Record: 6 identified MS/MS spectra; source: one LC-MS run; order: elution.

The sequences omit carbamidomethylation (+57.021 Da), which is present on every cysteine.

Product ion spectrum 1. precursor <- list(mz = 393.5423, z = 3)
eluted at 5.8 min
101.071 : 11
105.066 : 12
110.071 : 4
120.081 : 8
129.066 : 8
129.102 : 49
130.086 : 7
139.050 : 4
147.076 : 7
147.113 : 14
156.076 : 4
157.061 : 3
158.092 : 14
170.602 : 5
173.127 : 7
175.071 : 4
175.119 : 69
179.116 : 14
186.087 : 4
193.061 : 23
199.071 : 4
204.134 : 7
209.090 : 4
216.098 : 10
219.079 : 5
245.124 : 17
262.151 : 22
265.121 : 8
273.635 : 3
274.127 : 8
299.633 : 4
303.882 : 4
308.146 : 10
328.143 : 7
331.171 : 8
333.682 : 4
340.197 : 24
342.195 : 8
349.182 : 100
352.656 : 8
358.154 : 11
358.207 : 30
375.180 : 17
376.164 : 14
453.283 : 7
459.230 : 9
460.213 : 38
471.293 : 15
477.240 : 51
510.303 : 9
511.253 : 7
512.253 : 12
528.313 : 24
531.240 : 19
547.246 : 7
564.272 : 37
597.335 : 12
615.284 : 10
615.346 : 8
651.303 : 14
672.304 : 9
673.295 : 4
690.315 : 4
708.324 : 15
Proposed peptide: KAASLGSSQSSR
Reliability: 99%
Labelled peaks:
101.071 : 11 Imm-Q
105.066 : 12 none
110.071 : 4 none
120.081 : 8 none
129.066 : 8 none
129.102 : 49 none
130.086 : 7 none
139.050 : 4 none
147.076 : 7 int. SS-CO
147.113 : 14 none
156.076 : 4 none
157.061 : 3 int. SS-H2O
158.092 : 14 y1-NH3
170.602 : 5 b4-H2O^2
173.127 : 7 none
175.071 : 4 int. SS
175.119 : 69 y1
179.116 : 14 none
186.087 : 4 none
193.061 : 23 none
199.071 : 4 none
204.134 : 7 none
209.090 : 4 none
216.098 : 10 int. SQ
219.079 : 5 none
245.124 : 17 y2-NH3
262.151 : 22 y2
265.121 : 8 none
273.635 : 3 y5-H2O^2
274.127 : 8 y5-NH3^2
299.633 : 4 none
303.882 : 4 none
308.146 : 10 none
328.143 : 7 none
331.171 : 8 y3-H2O
333.682 : 4 none
340.197 : 24 b4-H2O
342.195 : 8 none
349.182 : 100 y3
352.656 : 8 none
358.154 : 11 none
358.207 : 30 b4
375.180 : 17 none
376.164 : 14 none
453.283 : 7 b5-H2O
459.230 : 9 y4-H2O
460.213 : 38 y4-NH3
471.293 : 15 b5
477.240 : 51 y4
510.303 : 9 b6-H2O
511.253 : 7 none
512.253 : 12 none
528.313 : 24 b6
531.240 : 19 none
547.246 : 7 y5-NH3
564.272 : 37 y5
597.335 : 12 b7-H2O
615.284 : 10 none
615.346 : 8 b7
651.303 : 14 y6
672.304 : 9 none
673.295 : 4 none
690.315 : 4 y7-H2O
708.324 : 15 y7

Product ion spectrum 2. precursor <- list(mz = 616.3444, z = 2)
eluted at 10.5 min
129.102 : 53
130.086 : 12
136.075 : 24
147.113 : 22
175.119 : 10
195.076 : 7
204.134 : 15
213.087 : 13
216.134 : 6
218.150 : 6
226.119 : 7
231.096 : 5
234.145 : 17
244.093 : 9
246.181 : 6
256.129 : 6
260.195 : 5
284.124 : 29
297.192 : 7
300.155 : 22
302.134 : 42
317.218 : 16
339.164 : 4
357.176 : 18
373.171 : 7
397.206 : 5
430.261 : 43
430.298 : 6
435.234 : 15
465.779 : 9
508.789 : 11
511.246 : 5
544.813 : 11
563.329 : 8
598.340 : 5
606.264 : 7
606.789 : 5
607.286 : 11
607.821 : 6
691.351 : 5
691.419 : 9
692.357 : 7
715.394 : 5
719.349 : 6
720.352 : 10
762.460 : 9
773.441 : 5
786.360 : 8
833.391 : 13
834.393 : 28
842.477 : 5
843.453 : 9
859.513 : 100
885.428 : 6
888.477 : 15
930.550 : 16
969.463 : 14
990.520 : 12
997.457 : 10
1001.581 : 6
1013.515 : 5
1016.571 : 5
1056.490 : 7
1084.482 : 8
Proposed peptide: [Acetyl]-TSAAPAKKPYR
Reliability: 99%
Labelled peaks:
129.102 : 53 none
130.086 : 12 none
136.075 : 24 Imm-Y
147.113 : 22 none
175.119 : 10 y1
195.076 : 7 none
204.134 : 15 none
213.087 : 13 b2-H2O
216.134 : 6 none
218.150 : 6 none
226.119 : 7 none
231.096 : 5 b2
234.145 : 17 none
244.093 : 9 none
246.181 : 6 none
256.129 : 6 none
260.195 : 5 none
284.124 : 29 b3-H2O
297.192 : 7 int. PAK
300.155 : 22 none
302.134 : 42 b3
317.218 : 16 none
339.164 : 4 none
357.176 : 18 none
373.171 : 7 b4
397.206 : 5 none
430.261 : 43 y7^2
430.298 : 6 none
435.234 : 15 y3
465.779 : 9 y8^2
508.789 : 11 none
511.246 : 5 none
544.813 : 11 y10^2
563.329 : 8 y4
598.340 : 5 none
606.264 : 7 none
606.789 : 5 none
607.286 : 11 none
607.821 : 6 none
691.351 : 5 none
691.419 : 9 y5
692.357 : 7 none
715.394 : 5 none
719.349 : 6 none
720.352 : 10 none
762.460 : 9 y6
773.441 : 5 none
786.360 : 8 none
833.391 : 13 none
834.393 : 28 none
842.477 : 5 none
843.453 : 9 none
859.513 : 100 y7
885.428 : 6 none
888.477 : 15 none
930.550 : 16 y8
969.463 : 14 none
990.520 : 12 none
997.457 : 10 none
1001.581 : 6 y9
1013.515 : 5 none
1016.571 : 5 none
1056.490 : 7 none
1084.482 : 8 none
Apparently also in the isolation window: RSTCTINYSK (2+, m/z 615.30): y1 147.113, y2 234.145, y3 397.206, b5 606.264, b6 719.349, b7 833.391

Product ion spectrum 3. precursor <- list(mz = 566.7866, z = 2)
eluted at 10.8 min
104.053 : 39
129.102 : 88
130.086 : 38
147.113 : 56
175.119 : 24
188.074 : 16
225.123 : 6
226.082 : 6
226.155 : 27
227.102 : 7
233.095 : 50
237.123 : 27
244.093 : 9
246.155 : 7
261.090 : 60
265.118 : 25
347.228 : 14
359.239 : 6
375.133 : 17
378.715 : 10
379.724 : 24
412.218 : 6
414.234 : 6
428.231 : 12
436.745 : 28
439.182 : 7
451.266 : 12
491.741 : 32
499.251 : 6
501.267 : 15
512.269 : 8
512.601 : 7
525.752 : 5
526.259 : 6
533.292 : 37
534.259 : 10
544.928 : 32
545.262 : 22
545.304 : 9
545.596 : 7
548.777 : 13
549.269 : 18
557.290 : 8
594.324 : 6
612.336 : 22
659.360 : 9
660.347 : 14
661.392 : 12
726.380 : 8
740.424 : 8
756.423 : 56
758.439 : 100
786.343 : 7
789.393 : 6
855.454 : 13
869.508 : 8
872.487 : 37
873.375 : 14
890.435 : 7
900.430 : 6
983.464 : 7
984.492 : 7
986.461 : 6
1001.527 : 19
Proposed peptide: MENPKGESLK
Reliability: 99%
Labelled peaks:
104.053 : 39 Imm-M
129.102 : 88 y1-H2O
130.086 : 38 y1-NH3
147.113 : 56 y1
175.119 : 24 none
188.074 : 16 none
225.123 : 6 none
226.082 : 6 int. EN-H2O
226.155 : 27 int. PK
227.102 : 7 none
233.095 : 50 a2
237.123 : 27 none
244.093 : 9 int. EN
246.155 : 7 none
261.090 : 60 b2
265.118 : 25 none
347.228 : 14 y3
359.239 : 6 none
375.133 : 17 b3
378.715 : 10 none
379.724 : 24 y7^2
412.218 : 6 int. PKGE
414.234 : 6 none
428.231 : 12 y8-NH3^2
436.745 : 28 y8^2
439.182 : 7 none
451.266 : 12 none
491.741 : 32 none
499.251 : 6 int. PKGES
501.267 : 15 y9^2
512.269 : 8 none
512.601 : 7 none
525.752 : 5 none
526.259 : 6 none
533.292 : 37 y5
534.259 : 10 none
544.928 : 32 none
545.262 : 22 none
545.304 : 9 none
545.596 : 7 none
548.777 : 13 none
549.269 : 18 none
557.290 : 8 none
594.324 : 6 none
612.336 : 22 int. PKGESL
659.360 : 9 none
660.347 : 14 none
661.392 : 12 y6
726.380 : 8 none
740.424 : 8 y7-H2O
756.423 : 56 none
758.439 : 100 y7
786.343 : 7 b7
789.393 : 6 none
855.454 : 13 y8-NH3
869.508 : 8 none
872.487 : 37 y8
873.375 : 14 b8
890.435 : 7 none
900.430 : 6 none
983.464 : 7 none
984.492 : 7 y9-NH3
986.461 : 6 b9
1001.527 : 19 y9

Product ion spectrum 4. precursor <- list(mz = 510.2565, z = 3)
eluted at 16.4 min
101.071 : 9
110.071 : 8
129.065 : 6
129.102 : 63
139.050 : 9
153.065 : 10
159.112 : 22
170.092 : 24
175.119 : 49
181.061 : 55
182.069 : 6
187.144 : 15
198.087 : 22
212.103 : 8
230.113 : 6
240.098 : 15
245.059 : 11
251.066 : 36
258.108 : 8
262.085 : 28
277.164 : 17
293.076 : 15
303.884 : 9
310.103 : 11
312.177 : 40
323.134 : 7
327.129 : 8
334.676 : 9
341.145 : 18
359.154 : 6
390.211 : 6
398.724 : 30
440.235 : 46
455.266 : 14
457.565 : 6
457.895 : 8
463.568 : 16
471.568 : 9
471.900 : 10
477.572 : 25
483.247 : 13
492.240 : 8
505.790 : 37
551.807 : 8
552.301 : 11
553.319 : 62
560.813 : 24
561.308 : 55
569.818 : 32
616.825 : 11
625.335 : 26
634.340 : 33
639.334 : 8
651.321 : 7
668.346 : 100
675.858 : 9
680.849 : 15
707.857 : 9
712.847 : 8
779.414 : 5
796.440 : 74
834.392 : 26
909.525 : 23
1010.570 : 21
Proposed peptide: NM[Oxidation]EQTIKDLQHR
Reliability: 99%
Labelled peaks:
101.071 : 9 Imm-Q
110.071 : 8 Imm-H
129.065 : 6 none
129.102 : 63 none
139.050 : 9 none
153.065 : 10 none
159.112 : 22 none
170.092 : 24 none
175.119 : 49 y1
181.061 : 55 none
182.069 : 6 none
187.144 : 15 none
198.087 : 22 b2-CH4SO
212.103 : 8 int. QT-H2O
230.113 : 6 int. QT
240.098 : 15 int. EQ-H2O
245.059 : 11 b2-NH3
251.066 : 36 none
258.108 : 8 int. EQ
262.085 : 28 b2
277.164 : 17 y4^2
293.076 : 15 none
303.884 : 9 none
310.103 : 11 none
312.177 : 40 y2
323.134 : 7 none
327.129 : 8 b3-CH4SO
334.676 : 9 y5^2
341.145 : 18 int. EQT-H2O
359.154 : 6 int. EQT
390.211 : 6 y6-NH3^2
398.724 : 30 y6^2
440.235 : 46 y3
455.266 : 14 y7^2
457.565 : 6 none
457.895 : 8 none
463.568 : 16 none
471.568 : 9 none
471.900 : 10 none
477.572 : 25 none
483.247 : 13 none
492.240 : 8 none
505.790 : 37 y8^2
551.807 : 8 none
552.301 : 11 none
553.319 : 62 y4
560.813 : 24 y9-H2O^2
561.308 : 55 y9-NH3^2
569.818 : 32 y9^2
616.825 : 11 none
625.335 : 26 y10-H2O^2
634.340 : 33 y10^2
639.334 : 8 none
651.321 : 7 y5-NH3
668.346 : 100 y5
675.858 : 9 y11-CH4SO^2
680.849 : 15 none
707.857 : 9 y11^2
712.847 : 8 none
779.414 : 5 y6-NH3
796.440 : 74 y6
834.392 : 26 none
909.525 : 23 y7
1010.570 : 21 y8

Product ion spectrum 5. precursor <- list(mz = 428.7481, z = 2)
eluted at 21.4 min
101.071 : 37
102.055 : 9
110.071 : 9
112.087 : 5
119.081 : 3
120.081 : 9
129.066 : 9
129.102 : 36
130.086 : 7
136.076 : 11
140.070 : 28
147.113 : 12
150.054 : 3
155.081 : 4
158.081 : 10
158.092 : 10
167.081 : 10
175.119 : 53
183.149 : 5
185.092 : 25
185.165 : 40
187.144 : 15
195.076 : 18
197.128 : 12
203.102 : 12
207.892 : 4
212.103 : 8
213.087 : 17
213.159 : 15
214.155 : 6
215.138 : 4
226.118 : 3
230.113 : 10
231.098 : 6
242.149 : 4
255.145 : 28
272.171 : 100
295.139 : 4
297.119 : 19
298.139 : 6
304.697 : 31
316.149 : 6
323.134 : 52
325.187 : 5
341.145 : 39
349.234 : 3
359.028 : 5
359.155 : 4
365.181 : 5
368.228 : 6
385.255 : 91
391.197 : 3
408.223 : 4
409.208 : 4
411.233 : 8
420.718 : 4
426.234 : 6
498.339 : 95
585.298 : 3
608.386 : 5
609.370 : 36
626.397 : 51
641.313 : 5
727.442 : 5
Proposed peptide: ETQILPR
Reliability: 99%
Labelled peaks:
101.071 : 37 Imm-Q
102.055 : 9 a1
110.071 : 9 none
112.087 : 5 Imm-R-NH3
119.081 : 3 none
120.081 : 9 none
129.066 : 9 none
129.102 : 36 none
130.086 : 7 none
136.076 : 11 none
140.070 : 28 none
147.113 : 12 none
150.054 : 3 none
155.081 : 4 none
158.081 : 10 none
158.092 : 10 y1-NH3
167.081 : 10 none
175.119 : 53 y1
183.149 : 5 none
185.092 : 25 none
185.165 : 40 none
187.144 : 15 none
195.076 : 18 none
197.128 : 12 none
203.102 : 12 a2
207.892 : 4 none
212.103 : 8 int. TQ-H2O
213.087 : 17 b2-H2O
213.159 : 15 none
214.155 : 6 int. QI-CO
215.138 : 4 none
226.118 : 3 none
230.113 : 10 int. TQ
231.098 : 6 b2
242.149 : 4 int. QI
255.145 : 28 y2-NH3
272.171 : 100 y2
295.139 : 4 none
297.119 : 19 none
298.139 : 6 none
304.697 : 31 none
316.149 : 6 none
323.134 : 52 none
325.187 : 5 none
341.145 : 39 b3-H2O
349.234 : 3 none
359.028 : 5 none
359.155 : 4 b3
365.181 : 5 none
368.228 : 6 y3-NH3
385.255 : 91 y3
391.197 : 3 none
408.223 : 4 none
409.208 : 4 none
411.233 : 8 none
420.718 : 4 none
426.234 : 6 none
498.339 : 95 y4
585.298 : 3 none
608.386 : 5 none
609.370 : 36 y5-NH3
626.397 : 51 y5
641.313 : 5 none
727.442 : 5 y6

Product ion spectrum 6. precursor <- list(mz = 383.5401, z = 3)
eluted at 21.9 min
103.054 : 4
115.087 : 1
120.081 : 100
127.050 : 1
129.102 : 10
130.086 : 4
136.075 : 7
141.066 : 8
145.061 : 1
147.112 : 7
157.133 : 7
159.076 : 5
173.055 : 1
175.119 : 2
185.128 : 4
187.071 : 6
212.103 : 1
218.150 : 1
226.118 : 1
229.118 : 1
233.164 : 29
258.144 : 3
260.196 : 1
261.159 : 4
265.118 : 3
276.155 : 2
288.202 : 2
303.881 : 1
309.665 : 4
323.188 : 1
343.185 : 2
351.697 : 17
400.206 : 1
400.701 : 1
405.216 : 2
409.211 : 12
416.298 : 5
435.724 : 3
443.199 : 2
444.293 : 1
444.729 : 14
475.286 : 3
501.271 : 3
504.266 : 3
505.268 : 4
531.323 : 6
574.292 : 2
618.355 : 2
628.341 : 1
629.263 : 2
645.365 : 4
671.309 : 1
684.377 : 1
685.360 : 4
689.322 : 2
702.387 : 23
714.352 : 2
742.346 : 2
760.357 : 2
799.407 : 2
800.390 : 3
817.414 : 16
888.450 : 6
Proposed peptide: FLADGNDRLK
Reliability: 99%
Labelled peaks:
103.054 : 4 none
115.087 : 1 none
120.081 : 100 Imm-F
127.050 : 1 none
129.102 : 10 y1-H2O
130.086 : 4 y1-NH3
136.075 : 7 none
141.066 : 8 none
145.061 : 1 int. DG-CO
147.112 : 7 y1
157.133 : 7 int. LA-CO
159.076 : 5 int. AD-CO
173.055 : 1 int. DG
175.119 : 2 none
185.128 : 4 int. LA
187.071 : 6 int. AD
212.103 : 1 none
218.150 : 1 none
226.118 : 1 none
229.118 : 1 none
233.164 : 29 a2
258.144 : 3 none
260.196 : 1 y2
261.159 : 4 b2
265.118 : 3 none
276.155 : 2 none
288.202 : 2 none
303.881 : 1 none
309.665 : 4 none
323.188 : 1 y5^2
343.185 : 2 y6-NH3^2
351.697 : 17 y6^2
400.206 : 1 y7-H2O^2
400.701 : 1 y7-NH3^2
405.216 : 2 none
409.211 : 12 y7^2
416.298 : 5 y3
435.724 : 3 y8-H2O^2
443.199 : 2 int. GNDR
444.293 : 1 none
444.729 : 14 y8^2
475.286 : 3 none
501.271 : 3 y9^2
504.266 : 3 none
505.268 : 4 none
531.323 : 6 y4
574.292 : 2 none
618.355 : 2 none
628.341 : 1 y5-NH3
629.263 : 2 none
645.365 : 4 y5
671.309 : 1 none
684.377 : 1 y6-H2O
685.360 : 4 y6-NH3
689.322 : 2 none
702.387 : 23 y6
714.352 : 2 none
742.346 : 2 none
760.357 : 2 none
799.407 : 2 y7-H2O
800.390 : 3 y7-NH3
817.414 : 16 y7
888.450 : 6 y8

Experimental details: The specimen is from Homo sapiens. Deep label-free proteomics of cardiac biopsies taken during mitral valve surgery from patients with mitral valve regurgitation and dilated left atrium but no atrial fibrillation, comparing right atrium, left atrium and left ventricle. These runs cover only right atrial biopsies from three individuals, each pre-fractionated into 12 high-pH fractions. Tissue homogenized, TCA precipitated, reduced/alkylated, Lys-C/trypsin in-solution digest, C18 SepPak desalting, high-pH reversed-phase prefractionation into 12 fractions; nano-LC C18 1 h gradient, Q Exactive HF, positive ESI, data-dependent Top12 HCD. The sample: material: right atrium biopsy; clinical group: mitral valve regurgitation; fraction: 9. Digestion enzyme: trypsin. Fragmented using HCD.